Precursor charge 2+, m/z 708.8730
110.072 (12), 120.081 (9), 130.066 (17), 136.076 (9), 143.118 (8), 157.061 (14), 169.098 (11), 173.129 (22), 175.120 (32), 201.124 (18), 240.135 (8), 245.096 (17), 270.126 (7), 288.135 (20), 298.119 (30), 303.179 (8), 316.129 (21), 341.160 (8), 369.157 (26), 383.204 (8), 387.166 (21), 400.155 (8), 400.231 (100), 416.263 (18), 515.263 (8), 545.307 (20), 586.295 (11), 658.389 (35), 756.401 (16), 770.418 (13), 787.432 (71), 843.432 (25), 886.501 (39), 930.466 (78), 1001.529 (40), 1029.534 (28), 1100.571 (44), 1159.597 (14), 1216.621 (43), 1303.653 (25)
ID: LSGGTDVELELQR
ID confidence: almost certain, 99%
Modified residues: none | Calculated mass: 1415.7256 Da | Mass error: +4.1 ppm | Cleavages seen: 11 of 12 | Source protein: PspA/IM30 family protein (SRIMR7_30185, A0ABY3ZD84) | Precursor neutral mass: 1415.731 Da
Ions assigned:
y6: 787.43
y11: 1216.62
y8: 1001.53
y7: 886.50
y5: 658.39
y1: 175.12
y12: 1303.65
a2: 173.13
y4: 545.31
b2: 201.12
y3: 416.26
y10: 1159.60
y2: 303.18
b3-H2O: 240.14

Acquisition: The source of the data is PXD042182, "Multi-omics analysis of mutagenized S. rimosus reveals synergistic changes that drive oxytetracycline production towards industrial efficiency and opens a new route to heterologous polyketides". The biological source of the sample is Streptomyces rimosus subsp. rimosus. Sample conditions: material: cells. Proteolysis was carried out with trypsin. The instrument in this experiment was Q Exactive HF. The peak lists were processed by MaxQuant, which moves fragments of known charge to their 1+ m/z.